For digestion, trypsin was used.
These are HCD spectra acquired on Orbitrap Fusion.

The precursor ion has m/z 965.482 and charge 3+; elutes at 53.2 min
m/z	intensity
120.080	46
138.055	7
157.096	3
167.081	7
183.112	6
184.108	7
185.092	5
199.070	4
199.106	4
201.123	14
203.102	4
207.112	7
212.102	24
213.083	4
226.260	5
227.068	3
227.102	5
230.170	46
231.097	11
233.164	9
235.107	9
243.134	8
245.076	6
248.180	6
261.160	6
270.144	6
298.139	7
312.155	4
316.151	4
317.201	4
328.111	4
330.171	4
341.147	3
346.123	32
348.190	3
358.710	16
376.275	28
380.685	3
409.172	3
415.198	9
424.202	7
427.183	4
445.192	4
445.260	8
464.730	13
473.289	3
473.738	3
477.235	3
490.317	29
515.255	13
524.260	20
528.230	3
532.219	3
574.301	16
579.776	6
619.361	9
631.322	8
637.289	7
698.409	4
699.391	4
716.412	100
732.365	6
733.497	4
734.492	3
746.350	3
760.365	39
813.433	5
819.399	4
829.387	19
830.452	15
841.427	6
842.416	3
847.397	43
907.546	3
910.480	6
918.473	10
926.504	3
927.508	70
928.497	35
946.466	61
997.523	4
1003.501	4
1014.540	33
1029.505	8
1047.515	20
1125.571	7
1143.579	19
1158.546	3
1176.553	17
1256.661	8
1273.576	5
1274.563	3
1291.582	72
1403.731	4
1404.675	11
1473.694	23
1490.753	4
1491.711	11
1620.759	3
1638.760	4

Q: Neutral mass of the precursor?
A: The m/z less the proton mass (1.00728), all multiplied by 3, is 2893.424 Da.

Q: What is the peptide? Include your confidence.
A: {"(tmt)-SQEGESVTEDISFLESPNPENK(tmt)": 0.99}

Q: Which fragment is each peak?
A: 120.080 [F immonium] | 157.096 [int SP-CO] | 167.081 [int SP-H2O] | 183.112 [int VT-H2O] | 184.108 [int PN-CO] | 185.092 [int SP] | 199.106 [int PE-CO] | 201.123 [int VT] | 203.102 [int TE-CO] | 207.112 [int SF-CO] | 212.102 [int PN] | 227.068 [int ED-H2O] | 227.102 [int PE] | 230.170 [whole tag] | 231.097 [int TE] | 233.164 [int FL-CO] | 235.107 [int SF] | 243.134 [int LE] | 245.076 [int ED] | 261.160 [int FL] | 298.139 [int ESV-H2O] | 316.151 [int ESV] | 317.201 [b1] | 328.111 [int TED-H2O] | 341.147 [int NPE] | 346.123 [int TED] | 348.190 [int ISF] | 358.710 [y4(2+)] | 376.275 [y1] | 445.192 [int VTED] | 445.260 [b2] | 473.289 [y2-NH3] | 477.235 [int SFLE] | 490.317 [y2] | 574.301 [b3] | 619.361 [y3] | 631.322 [b4] | 699.391 [y4-NH3] | 716.412 [y4] | 732.365 [a5] | 760.365 [b5] | 813.433 [y5-NH3] | 819.399 [a6] | 829.387 [b6-H2O] | 830.452 [y5] | 847.397 [b6] | 910.480 [y6-NH3] | 918.473 [a7] | 927.508 [y6] | 946.466 [b7] | 1014.540 [y7] | 1029.505 [b8-H2O] | 1047.515 [b8] | 1125.571 [y8-H2O] | 1143.579 [y8] | 1158.546 [b9-H2O] | 1176.553 [b9] | 1256.661 [y9] | 1273.576 [b10-H2O] | 1274.563 [b10-NH3] | 1291.582 [b10] | 1403.731 [y10] | 1404.675 [b11] | 1473.694 [b12-H2O] | 1490.753 [y11] | 1620.759 [b13-H2O] | 1638.760 [b13]

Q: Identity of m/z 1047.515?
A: The signal at m/z 1047.515 corresponds to b8, namely the first 8 residues (SQEGESVT), charge 1+.

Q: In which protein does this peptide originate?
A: Protein sel-1 homolog 1 (SEL1L, Q9UBV2), residues 81 to 102.

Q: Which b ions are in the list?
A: b1, b2, b3, b4, b5, b6, b7, b8, b9, b10, b11 and b13.

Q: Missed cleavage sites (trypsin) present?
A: The peptide contains none.